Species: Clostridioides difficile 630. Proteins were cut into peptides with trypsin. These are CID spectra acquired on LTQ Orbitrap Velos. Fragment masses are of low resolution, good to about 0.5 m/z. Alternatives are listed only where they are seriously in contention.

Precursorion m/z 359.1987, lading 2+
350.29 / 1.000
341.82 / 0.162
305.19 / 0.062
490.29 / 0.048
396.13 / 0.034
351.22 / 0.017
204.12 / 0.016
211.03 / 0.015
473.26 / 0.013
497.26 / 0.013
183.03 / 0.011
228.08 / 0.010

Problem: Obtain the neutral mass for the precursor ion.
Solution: 716.383 Da, the result of (m/z minus 1.00728) times 2.

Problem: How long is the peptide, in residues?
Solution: Residue count: 7.

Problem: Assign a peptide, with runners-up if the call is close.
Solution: QVGQTGK
Conf.: almost certain

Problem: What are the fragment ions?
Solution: 350.29 (p-H2O++), 305.19 (y3), 490.29 (y5), 396.13 (b4-NH3)